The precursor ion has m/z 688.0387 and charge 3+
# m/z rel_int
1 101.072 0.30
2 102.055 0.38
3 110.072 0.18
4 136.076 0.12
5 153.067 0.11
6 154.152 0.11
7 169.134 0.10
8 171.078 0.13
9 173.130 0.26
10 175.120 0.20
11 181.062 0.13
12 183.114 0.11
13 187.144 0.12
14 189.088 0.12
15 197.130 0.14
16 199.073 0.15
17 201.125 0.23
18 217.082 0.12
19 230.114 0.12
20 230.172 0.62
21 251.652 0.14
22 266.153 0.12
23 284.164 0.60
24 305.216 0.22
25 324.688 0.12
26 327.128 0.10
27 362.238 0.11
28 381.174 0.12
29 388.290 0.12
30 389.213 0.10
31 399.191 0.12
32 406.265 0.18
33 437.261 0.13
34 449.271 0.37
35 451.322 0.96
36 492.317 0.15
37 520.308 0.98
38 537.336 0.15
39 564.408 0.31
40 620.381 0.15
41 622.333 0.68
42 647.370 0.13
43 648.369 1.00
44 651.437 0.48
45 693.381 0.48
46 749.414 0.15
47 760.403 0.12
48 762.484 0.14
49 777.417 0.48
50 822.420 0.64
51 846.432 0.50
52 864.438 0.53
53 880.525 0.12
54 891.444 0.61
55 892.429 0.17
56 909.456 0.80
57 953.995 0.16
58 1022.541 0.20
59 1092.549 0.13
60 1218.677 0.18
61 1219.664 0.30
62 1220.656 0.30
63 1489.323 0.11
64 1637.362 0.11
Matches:
1. (+304.21)-TSEAESLC(+57.02)TQSLK(+304.21) | confident
PTMs: a TMTpro tag on the N-terminus, carbamidomethylation on C8 and a TMTpro tag on K13
Theoretical neutral mass: 2061.0909 Da
Intensity explained: 36%
Bond coverage: 9 of 12
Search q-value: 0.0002
Protein: Superkiller complex protein 3 (Skic3, F8VPK0)
Organism: Mus musculus
Fragment annotation: 101.072 imm. Q; 102.055 imm. E; 305.216 whole tag; 406.265 b1; 451.322 y1; 564.408 y2; 622.333 b3; 651.437 y3; 693.381 b4; 762.484 y4-NH3; 822.420 b5; 891.444 b6-H2O; 909.456 b6; 1022.541 b7

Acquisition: Taxon: Mus musculus. The peptides result from digestion with trypsin. MS used: Orbitrap Fusion Lumos.